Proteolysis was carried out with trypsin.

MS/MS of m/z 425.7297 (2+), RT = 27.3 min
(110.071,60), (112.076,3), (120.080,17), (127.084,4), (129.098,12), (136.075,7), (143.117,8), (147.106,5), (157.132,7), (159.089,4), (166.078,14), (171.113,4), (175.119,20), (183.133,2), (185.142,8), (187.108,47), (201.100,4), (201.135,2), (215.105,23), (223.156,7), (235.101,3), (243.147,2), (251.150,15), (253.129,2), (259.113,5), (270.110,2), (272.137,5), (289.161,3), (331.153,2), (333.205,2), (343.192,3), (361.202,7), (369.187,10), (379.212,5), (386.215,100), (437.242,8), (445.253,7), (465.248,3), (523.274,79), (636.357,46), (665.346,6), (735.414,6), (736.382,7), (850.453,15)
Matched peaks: 175.119: y1, 289.161: y2, 386.215: y3, 523.274: y4, 636.357: y5, 215.105: b2, 465.248: b4, 272.137: y2-17, 369.187: y3-17, 187.108: a2, 850.453: precursor, 223.156: internal LH-28, 251.150: internal LH, 110.071: immonium H
Putative peptide: DVLHPNR (high)
Elemental formula: C36H59N13O11
Calculated monoisotopic mass: 849.4457 Da
Backbone bonds with an ion: 5 of 6
Termini: one end was not made by the enzyme
Stretches of unproven order: D1-V2